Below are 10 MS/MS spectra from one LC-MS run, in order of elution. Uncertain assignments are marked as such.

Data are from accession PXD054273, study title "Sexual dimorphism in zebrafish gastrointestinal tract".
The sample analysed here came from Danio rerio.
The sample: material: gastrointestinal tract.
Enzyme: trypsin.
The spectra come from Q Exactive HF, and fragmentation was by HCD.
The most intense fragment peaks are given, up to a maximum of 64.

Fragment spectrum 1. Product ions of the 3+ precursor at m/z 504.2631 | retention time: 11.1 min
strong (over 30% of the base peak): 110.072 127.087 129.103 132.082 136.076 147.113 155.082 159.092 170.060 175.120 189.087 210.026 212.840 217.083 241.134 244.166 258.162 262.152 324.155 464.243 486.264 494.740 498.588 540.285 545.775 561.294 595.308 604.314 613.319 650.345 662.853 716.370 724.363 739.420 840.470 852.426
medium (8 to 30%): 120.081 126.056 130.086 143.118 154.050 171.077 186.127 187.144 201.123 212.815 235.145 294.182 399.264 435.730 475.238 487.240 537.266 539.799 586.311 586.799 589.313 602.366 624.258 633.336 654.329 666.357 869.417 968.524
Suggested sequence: WVEQQTHEK[Carbamidomethyl]IR
Reliability: doubtful, 35%
Other contenders: WVEQQTHE[Carbamidomethyl]KIR (doubtful, 35%)
These differ only in where the modification sits.
Peak labels, taking the likeliest candidate: 110.072: immonium H | 159.092: immonium W | 175.120: y1 | 258.162: a2 | 498.588: prec-NH3^3 | 539.799: y8-H2O^2 | 540.285: y8-NH3^2 | 602.366: y4 | 604.314: y9-H2O^2 | 613.319: y9^2 | 654.329: y10-NH3^2 | 662.853: y10^2 | 739.420: y5 | 840.470: y6 | 968.524: y7

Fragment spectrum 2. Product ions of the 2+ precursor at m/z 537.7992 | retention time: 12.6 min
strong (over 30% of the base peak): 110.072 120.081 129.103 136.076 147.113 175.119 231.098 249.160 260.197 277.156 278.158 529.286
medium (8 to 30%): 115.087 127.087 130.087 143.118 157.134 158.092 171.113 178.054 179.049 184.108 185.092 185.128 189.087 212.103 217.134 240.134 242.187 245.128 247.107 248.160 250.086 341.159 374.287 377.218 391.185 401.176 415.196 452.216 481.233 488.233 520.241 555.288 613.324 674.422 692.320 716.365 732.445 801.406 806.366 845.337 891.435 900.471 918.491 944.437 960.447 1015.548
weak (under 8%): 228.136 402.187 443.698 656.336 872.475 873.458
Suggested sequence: REDVITSVR
Reliability: leaning, 65%
Peak labels: 158.092: y1-NH3 | 175.119: y1 | 401.176: b3 | 529.286: prec-NH3^2 | 613.324: b5 | 674.422: y6 | 801.406: b7 | 872.475: a8 | 900.471: b8 | 918.491: y8

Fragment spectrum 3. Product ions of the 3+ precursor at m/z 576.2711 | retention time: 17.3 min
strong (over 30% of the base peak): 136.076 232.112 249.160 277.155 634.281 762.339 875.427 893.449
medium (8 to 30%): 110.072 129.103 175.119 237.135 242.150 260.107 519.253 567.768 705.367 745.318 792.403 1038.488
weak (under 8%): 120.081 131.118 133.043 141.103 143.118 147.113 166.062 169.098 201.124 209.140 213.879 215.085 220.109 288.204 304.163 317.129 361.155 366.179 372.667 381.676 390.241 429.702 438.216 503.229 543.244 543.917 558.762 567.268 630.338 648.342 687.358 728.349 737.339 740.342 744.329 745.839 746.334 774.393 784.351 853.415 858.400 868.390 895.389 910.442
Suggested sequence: VHELDQHQYC[Carbamidomethyl]ELR
Reliability: fairly confident, 90%
Bond coverage: 7 of 12
Specificity: one end was not made by the enzyme
Peak labels: 110.072: immonium H | 133.043: immonium C(cam) | 136.076: immonium Y | 175.119: y1 | 209.140: a2 | 237.135: b2 | 288.204: y2 | 366.179: b3 | 503.229: y7^2 | 567.268: y8^2 | 740.342: y5 | 745.839: y11^2

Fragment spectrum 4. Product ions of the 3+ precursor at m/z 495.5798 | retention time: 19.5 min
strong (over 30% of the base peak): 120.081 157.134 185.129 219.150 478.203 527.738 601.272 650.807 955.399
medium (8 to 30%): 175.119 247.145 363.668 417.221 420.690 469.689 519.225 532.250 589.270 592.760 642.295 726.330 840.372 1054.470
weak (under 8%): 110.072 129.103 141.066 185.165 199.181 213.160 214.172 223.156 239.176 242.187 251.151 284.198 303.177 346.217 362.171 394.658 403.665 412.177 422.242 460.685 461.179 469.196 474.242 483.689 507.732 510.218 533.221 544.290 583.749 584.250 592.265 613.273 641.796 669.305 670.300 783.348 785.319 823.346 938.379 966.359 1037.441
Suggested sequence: ALVFVDNHD[Carbamidomethyl]NQR
Reliability: tentative, 40%
Other contenders: ALVFVDNH[Carbamidomethyl]DNQR (doubtful, 35%)
These differ only in where the modification sits.
Peak labels, taking the likeliest candidate: 110.072: immonium H | 120.081: immonium F | 157.134: a2 | 175.119: y1 | 185.129: b2 | 185.165: internal-LV-CO | 213.160: internal-LV | 219.150: internal-VF-CO | 247.145: internal-VF | 284.198: b3 | 303.177: y2 | 362.171: internal-FVD | 363.668: y5^2 | 412.177: y6-NH3^2 | 417.221: y3 | 420.690: y6^2 | 469.196: y7-H2O^2 | 469.689: y7-NH3^2 | 478.203: y7^2 | 519.225: y8-NH3^2 | 527.738: y8^2 | 589.270: y4 | 592.265: y9-H2O^2 | 592.760: y9-NH3^2 | 601.272: y9^2 | 641.796: y10-H2O^2 | 642.295: y10-NH3^2 | 650.807: y10^2 | 726.330: y5 | 823.346: y6-NH3 | 840.372: y6 | 938.379: y7-NH3 | 955.399: y7 | 1037.441: y8-NH3 | 1054.470: y8

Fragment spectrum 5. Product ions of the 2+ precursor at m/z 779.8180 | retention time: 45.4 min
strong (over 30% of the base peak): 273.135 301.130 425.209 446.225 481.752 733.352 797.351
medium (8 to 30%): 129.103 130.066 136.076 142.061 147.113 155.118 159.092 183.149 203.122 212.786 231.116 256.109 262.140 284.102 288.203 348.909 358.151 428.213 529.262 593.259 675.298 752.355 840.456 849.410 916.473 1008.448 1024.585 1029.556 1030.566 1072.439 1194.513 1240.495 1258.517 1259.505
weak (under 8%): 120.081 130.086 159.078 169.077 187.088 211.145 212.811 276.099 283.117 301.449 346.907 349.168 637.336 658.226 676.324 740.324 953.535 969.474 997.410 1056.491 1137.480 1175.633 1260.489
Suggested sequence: NWGEGW[Dioxidation]GFM[Oxidation]PSDK
Reliability: fairly confident, 90%
Bond coverage: 10 of 12
Peak labels: 120.081: immonium F | 129.103: y1-H2O | 130.086: y1-NH3 | 147.113: y1 | 159.092: immonium W | 262.140: y2 | 273.135: a2 | 276.099: internal-GW[Dioxidation] | 283.117: b2-H2O | 284.102: b2-NH3 | 301.130: b2 | 349.168: y3 | 358.151: b3 | 428.213: y4-H2O | 446.225: y4 | 529.262: y5-CH4SO | 593.259: y5 | 733.352: y7-CH4SO | 740.324: y6 | 797.351: y7 | 997.410: y8-H2O | 1008.448: y9-CH4SO | 1072.439: y9 | 1137.480: y10-CH4SO | 1194.513: y11-CH4SO | 1240.495: y11-H2O | 1258.517: y11

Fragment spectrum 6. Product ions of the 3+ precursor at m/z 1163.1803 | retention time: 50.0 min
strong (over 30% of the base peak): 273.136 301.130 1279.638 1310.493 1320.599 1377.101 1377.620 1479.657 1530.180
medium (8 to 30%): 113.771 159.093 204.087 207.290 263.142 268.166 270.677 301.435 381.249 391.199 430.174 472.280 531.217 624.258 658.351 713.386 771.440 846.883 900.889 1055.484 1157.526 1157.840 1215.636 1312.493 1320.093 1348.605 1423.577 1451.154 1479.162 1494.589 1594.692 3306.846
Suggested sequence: NWETGFGGPGSSSNPC[Carbamidomethyl]SQTYHGPSIHSE[Carbamidomethyl]PEVK
Reliability: doubtful, 15%
Other contenders: NWETGFGGPGSSSNPC[Carbamidomethyl]SQTYHGPSIH[Carbamidomethyl]SEPEVK (doubtful, 10%); NWETGFGGPGSSSNPC[Carbamidomethyl]SQTYH[Carbamidomethyl]GPSIHSEPEVK (doubtful, 10%)
These differ only in where the modification sits.
Peak labels, taking the likeliest candidate: 159.093: immonium W | 273.136: a2 | 301.130: b2 | 430.174: b3 | 472.280: y4 | 531.217: b4 | 658.351: y5 | 1055.484: y18^2 | 1157.526: prec-NH3^3 | 1320.093: y24^2 | 1320.599: y24^2 isotope | 1348.605: y25^2 | 1377.101: y26^2 | 1479.162: y28^2 | 1479.657: y28^2 isotope

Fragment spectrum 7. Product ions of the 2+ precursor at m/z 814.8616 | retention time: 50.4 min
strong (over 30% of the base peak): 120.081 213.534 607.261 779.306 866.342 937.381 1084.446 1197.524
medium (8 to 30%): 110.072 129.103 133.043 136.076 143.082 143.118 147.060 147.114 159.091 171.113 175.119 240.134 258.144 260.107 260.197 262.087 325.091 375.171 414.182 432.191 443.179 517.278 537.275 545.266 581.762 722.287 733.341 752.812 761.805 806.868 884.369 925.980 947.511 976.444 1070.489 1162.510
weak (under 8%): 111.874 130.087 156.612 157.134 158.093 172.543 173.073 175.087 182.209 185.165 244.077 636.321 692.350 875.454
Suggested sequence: no peptide assigned

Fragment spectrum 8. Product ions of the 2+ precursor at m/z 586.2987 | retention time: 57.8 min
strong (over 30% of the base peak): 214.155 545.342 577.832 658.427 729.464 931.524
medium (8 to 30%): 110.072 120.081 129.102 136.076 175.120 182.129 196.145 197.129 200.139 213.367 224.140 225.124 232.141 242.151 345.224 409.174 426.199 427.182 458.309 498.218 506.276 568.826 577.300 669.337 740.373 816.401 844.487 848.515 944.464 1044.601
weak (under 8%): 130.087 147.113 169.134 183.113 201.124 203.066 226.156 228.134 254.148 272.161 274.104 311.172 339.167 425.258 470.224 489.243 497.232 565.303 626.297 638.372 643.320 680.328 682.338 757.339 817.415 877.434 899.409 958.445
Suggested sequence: QVGAFYPFSR
Reliability: leaning, 80%
Peak labels: 120.081: immonium F | 136.076: immonium Y | 175.120: y1 | 200.139: a2 | 228.134: b2 | 339.167: b4-NH3 | 489.243: y4-NH3 | 506.276: y4 | 577.300: prec-H2O^2 | 669.337: y5 | 816.401: y6 | 944.464: y8

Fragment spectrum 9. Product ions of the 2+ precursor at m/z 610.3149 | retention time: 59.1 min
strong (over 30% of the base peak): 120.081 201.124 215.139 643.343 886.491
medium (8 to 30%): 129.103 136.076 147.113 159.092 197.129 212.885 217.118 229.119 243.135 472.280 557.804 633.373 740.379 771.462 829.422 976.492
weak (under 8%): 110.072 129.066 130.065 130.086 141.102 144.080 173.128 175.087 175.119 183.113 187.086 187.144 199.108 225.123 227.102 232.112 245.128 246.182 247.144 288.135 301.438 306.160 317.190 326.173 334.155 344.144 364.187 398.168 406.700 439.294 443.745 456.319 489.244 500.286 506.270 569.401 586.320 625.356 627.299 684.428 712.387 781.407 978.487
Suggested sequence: ELFWGNPEVK at M+1
Reliability: confident, 99%
Bond coverage: 7 of 9
Peak labels: 120.081: immonium F | 129.103: y1-H2O | 130.086: y1-NH3 | 147.113: y1 | 159.092: immonium W | 215.139: a2 | 225.123: b2-H2O | 243.135: b2 | 246.182: y2 | 326.173: internal-PEV | 398.168: internal-GNPE | 406.700: y7-NH3^2 | 472.280: y4 | 586.320: y5 | 643.343: y6 | 829.422: y7 | 976.492: y8

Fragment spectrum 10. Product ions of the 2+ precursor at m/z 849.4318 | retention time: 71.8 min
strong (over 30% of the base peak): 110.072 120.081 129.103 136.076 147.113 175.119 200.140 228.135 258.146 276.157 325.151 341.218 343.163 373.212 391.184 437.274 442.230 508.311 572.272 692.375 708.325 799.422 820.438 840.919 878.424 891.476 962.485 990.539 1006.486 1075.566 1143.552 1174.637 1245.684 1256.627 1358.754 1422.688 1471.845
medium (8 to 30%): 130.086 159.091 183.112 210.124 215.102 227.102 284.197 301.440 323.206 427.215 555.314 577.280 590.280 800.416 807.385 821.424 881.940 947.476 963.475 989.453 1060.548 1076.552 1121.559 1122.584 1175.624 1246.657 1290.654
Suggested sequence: [Formyl]-VSQVLHQAVMSVDEK
Reliability: leaning, 75%
Other contenders: VS[Formyl]QVLHQAVMSVDEK (doubtful, 15%)
These differ only in where the modification sits.
Peak labels, taking the likeliest candidate: 110.072: immonium H | 129.103: y1-H2O | 130.086: y1-NH3 | 147.113: y1 | 200.140: internal-QV-CO | 215.102: b2 | 228.135: internal-QV | 258.146: y2-H2O | 276.157: y2 | 325.151: b3-H2O | 341.218: internal-QVL | 343.163: b3 | 391.184: y3 | 442.230: b4 | 555.314: b5 | 572.272: y10^2 | 577.280: y5 | 692.375: b6 | 708.325: y6 | 807.385: y7 | 820.438: b7 | 840.919: prec-NH3^2 | 878.424: y8 | 891.476: b8 | 989.453: y9-NH3 | 990.539: b9 | 1006.486: y9 | 1121.559: b10 | 1143.552: y10 | 1256.627: y11 | 1290.654: b12-NH3 | 1422.688: b13